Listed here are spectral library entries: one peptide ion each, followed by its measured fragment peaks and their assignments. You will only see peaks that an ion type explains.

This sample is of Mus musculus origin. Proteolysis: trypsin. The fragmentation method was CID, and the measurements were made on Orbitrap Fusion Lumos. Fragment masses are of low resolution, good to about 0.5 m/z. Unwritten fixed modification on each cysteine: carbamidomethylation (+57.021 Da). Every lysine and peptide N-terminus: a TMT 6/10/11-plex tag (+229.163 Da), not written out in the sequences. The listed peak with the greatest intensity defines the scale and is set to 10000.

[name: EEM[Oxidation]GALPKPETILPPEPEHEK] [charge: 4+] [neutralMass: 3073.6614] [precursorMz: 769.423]
Ion m/z	RA	Ion
321.6	795	y3^2
376.2	1082	y1
434.8	2890	y5^2
505.2	1061	y2
596.4	7940	y8^2
642.4	789	y3
666.0	2425	b8^2
692.3	641	b4
733.8	1581	y15^3
751.4	1428	y11-17^2 or y11-18^2
829.4	537	b11^2
868.4	1404	y5
869.4	621	y5 isotope
873.0	707	y13^2
876.4	1318	b6
877.3	537	b6 isotope
886.1	3604	b12^2
942.7	10000	b13^2
1094.5	1306	y7
1095.5	695	y7 isotope
1104.3	4439	b16^2
1191.6	1710	y8
1192.6	660	y8 isotope
END
Estimated probability: 0.99